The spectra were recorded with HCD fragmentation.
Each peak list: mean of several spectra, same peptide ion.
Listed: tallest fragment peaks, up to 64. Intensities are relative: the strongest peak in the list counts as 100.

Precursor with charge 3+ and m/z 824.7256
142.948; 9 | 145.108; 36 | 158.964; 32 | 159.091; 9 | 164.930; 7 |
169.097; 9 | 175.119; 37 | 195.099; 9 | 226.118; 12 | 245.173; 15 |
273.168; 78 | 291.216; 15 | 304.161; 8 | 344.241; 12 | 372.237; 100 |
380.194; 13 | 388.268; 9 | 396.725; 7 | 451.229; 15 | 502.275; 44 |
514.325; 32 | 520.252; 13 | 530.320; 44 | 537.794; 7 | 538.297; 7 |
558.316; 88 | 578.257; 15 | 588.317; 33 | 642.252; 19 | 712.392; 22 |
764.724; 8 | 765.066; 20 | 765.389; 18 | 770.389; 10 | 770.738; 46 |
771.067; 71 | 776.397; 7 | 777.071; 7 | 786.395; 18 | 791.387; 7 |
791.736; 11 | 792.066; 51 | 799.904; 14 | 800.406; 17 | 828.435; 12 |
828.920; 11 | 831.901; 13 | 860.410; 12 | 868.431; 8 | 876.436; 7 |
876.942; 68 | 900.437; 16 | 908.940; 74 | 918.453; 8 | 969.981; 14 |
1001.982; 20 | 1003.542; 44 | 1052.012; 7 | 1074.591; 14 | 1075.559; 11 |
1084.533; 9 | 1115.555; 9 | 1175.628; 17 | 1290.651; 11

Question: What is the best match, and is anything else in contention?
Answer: (+144.10)-QVWPGPQM(+15.99)DTAPNK(+144.10)S(+79.97)FER
How sure: very strong, 99%
Next best: none in contention

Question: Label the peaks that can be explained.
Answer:
145.108	intact tag
159.091	imm(W)
169.097	int. AP
175.119	y1
226.118	y3++
245.173	a1
273.168	b1
304.161	y2
344.241	a2
372.237	b2
380.194	int. PGPQ
396.725	y5-H3PO4++
451.229	y3
502.275	y7-H3PO4++
520.252	y4-H3PO4
530.320	a3
537.794	y8-H3PO4++
538.297	y8-H3PO4++ M+1
558.316	b3
588.317	y9-H3PO4++
642.252	int. PGPQM(+15.99)D
712.392	b5
792.066	p-H3PO4+++
831.901	y13-H3PO4++
860.410	y14-H3PO4++
908.940	y15-H3PO4++
1001.982	y16-H3PO4++
1003.542	y7-H3PO4
1074.591	y8-H3PO4
1084.533	b8
1175.628	y9-H3PO4
1290.651	y10-H3PO4

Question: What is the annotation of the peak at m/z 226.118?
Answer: m/z 226.118 represents y3++, namely the last 3 residues (FER), charge 2+.